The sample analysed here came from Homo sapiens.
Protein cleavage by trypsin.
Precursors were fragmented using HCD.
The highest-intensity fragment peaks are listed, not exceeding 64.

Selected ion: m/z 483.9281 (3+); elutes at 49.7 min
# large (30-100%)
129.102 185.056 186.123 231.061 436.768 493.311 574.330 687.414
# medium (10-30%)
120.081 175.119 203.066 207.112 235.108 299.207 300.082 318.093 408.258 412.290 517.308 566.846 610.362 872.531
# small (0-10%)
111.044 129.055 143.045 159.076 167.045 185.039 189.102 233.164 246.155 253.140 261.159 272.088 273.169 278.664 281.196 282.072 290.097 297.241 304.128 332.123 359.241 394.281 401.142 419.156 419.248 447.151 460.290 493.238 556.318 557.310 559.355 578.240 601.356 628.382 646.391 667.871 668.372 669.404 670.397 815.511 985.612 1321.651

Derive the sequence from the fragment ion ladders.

Precursor record: m/z 483.9281 | charge 3+ | neutral mass 1448.762 Da.

The y series is read from the C-terminus and starts from water plus a proton (19.018):
y1 175.119: +156.101 = R
y2 246.155: +71.036 = A
y3 359.241: +113.086 = L/I
y4 460.290: +101.049 = T
y5 517.308: +57.018 = G
y6 574.330: +57.022 = G
y7 687.414: +113.084 = L/I
y8 815.511: +128.097 = K
y9 872.531: +57.020 = G
y10 985.612: +113.081 = L/I
From the final y ion to the whole peptide (MH+): 464.16 = an unread stretch

b series, N-terminal residue first, counted from a proton (1.007):
b2 231.061: +230.054 = possibly D + D
b3 318.093: +87.032 = S
b5 578.240: +260.147 = a gap (could be F + L/I, in either order)

Given the precursor mass, the b ion at 318.093 and the y ion at 985.612 break bonds that are 147.07 apart: F

Reading, N- to C-terminus: <gap 230.054>SFLGKLGGTLAR (unresolved stretches are given as masses). Read L as L or I.

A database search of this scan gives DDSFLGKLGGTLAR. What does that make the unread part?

230.054: DD, 230.054 by calculation
Peptide mass: 1448.762 Da (calculated).

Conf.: secure, 99%
Ion assignments:
175.12 → y(1)+
246.16 → y(2)+
359.24 → y(3)+
460.29 → y(4)+
517.31 → y(5)+
574.33 → y(6)+
687.41 → y(7)+
815.51 → y(8)+
408.26 → y(8)++
872.53 → y(9)+
436.77 → y(9)++
985.61 → y(10)+
493.31 → y(10)++
566.85 → y(11)++
610.36 → y(12)++
667.87 → y(13)++
231.06 → b(2)+
318.09 → b(3)+
578.24 → b(5)+
556.32 → y(6)-H2O+
557.31 → y(6)-NH3+
278.66 → y(6)-H2O++
669.40 → y(7)-H2O+
601.36 → y(12)-H2O++
300.08 → b(3)-H2O+
447.15 → b(4)-H2O+
203.07 → a(2)+
290.10 → a(3)+
159.08 → int. GT
186.12 → int. GK
207.11 → int. SF-CO
233.16 → int. FL-CO
235.11 → int. SF
261.16 → int. FL
299.21 → int. LGK
412.29 → int. LGKL
120.08 → F immonium
668.37 → y(13)++ iso1